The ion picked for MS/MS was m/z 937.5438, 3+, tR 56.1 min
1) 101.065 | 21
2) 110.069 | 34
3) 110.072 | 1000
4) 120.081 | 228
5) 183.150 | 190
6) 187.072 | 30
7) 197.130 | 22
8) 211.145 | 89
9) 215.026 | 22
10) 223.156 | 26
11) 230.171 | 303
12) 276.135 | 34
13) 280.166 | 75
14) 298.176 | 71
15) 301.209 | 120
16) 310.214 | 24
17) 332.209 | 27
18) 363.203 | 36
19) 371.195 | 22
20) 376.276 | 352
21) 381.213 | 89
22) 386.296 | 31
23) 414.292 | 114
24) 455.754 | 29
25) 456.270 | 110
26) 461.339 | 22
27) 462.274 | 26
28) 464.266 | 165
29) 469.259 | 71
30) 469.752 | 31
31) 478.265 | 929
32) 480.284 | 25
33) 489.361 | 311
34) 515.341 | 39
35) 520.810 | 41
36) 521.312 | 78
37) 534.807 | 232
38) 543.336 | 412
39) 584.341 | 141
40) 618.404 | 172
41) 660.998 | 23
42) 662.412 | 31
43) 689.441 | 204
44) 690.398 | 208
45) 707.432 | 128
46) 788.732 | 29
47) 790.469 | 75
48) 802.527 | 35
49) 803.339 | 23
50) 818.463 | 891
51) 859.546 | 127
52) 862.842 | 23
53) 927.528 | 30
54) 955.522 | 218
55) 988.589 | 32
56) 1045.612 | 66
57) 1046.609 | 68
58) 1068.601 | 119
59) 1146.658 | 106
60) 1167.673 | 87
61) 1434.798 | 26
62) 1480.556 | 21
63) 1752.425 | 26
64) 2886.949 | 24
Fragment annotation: 110.072: immonium H | 120.081: immonium F | 183.150: internal PI-28 | 187.072: internal GE | 197.130: internal VP | 211.145: internal PI | 230.171: intact tag | 276.135: internal FQ | 280.166: internal PIS-18 | 298.176: internal PIS | 301.209: b1 | 310.214: internal IVP | 371.195: internal EGIA | 376.276: y1 | 386.296: a2 | 414.292: b2 | 469.259: b6-18(2+) | 469.752: b6-17(2+) | 478.265: b6(2+) | 489.361: y2 | 515.341: a3 | 534.807: b7(2+) | 543.336: b3 | 584.341: b8(2+) | 618.404: y3 | 662.412: a4 | 689.441: y4 | 690.398: b4 | 790.469: a5 | 802.527: y5 | 818.463: b5 | 859.546: y6 | 927.528: a6 | 955.522: b6 | 988.589: y7 | 1045.612: y8 | 1046.609: y8 iso1 | 1068.601: b7 | 1146.658: y9 | 1167.673: b8
Possible sequences:
1) [+229.1629]-ALEFQHIVPISTVTGEGIAELK[+229.1629] (0.99)
Elemental formula: C123[13C]8H214N28[15N]2O37; Mass error: +3.6 ppm; Explained intensity: 87%; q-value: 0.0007; Precursor neutral mass: 2809.610 Da; Stretches of unproven order: P9-V13

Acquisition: Sample organism: Mus musculus. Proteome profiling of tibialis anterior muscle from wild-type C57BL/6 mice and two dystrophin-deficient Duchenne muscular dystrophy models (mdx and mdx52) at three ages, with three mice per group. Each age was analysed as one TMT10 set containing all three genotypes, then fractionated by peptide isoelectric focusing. Sample conditions: strain: C57BL/6 background; material: tibialis anterior muscle; health: mixed: healthy and Duchenne muscular dystrophy models; time: 80 weeks of age; multiplexed genotypes: wild type, mdx, mdx52 (3 mice each); fraction: IEF fraction 67. Protein cleavage by trypsin. Spectra were acquired by HCD fragmentation; the instrument was Q Exactive.